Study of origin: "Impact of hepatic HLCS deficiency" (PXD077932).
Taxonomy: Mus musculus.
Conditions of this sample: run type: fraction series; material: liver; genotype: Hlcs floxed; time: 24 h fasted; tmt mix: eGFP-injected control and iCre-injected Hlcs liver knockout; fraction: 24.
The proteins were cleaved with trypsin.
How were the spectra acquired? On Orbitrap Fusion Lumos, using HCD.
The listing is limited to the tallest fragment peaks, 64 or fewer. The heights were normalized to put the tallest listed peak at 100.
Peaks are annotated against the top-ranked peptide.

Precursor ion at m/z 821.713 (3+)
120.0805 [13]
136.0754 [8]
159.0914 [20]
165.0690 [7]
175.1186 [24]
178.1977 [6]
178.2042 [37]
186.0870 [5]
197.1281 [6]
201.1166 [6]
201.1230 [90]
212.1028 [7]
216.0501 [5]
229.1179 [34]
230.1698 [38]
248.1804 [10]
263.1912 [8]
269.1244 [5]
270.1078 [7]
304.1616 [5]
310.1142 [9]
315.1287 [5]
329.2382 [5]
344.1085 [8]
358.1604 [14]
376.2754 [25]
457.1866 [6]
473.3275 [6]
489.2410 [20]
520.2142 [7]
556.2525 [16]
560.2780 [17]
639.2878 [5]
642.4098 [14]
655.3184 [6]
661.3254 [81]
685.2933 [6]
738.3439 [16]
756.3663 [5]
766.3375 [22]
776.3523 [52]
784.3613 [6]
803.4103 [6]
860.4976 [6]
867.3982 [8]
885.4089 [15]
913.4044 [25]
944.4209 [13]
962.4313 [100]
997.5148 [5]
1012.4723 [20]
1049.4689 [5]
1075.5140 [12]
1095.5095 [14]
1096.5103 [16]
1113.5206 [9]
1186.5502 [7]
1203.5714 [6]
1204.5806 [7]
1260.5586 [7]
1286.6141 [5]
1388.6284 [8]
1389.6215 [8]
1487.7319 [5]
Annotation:
175.1186: y1
304.1616: y2
489.2410: y4
560.2780: y5
661.3254: y6
776.3523: y7
962.4313: y8
1075.5140: y9
1203.5714: y10
229.1179: b2
358.1604: b3
766.3375: b7
913.4044: b8
1012.4723: b9
1113.5206: b10
1260.5586: b11
944.4209: y8-H2O
1186.5502: y10-NH3
1286.6141: y11-CH4SO
1095.5095: b10-H2O
201.1230: a2
738.3439: a7
885.4089: a8
186.0870: int. GQ
310.1142: int. DGH
315.1287: int. GQE
120.0805: imm(F)
159.0914: imm(W)
1096.5103: b10-H2O 13C
1204.5806: y10 13C
ID: DLEVDGHFVTM[Oxidation]QIWDTAGQER (confident)
Theoretical neutral mass: 2462.1172 Da | Cleavages seen: 15 of 20 | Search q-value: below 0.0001 | Precursor neutral mass: 2462.117 Da | Residues the ladder does not order: D1-L2, V4-H7, G18-Q19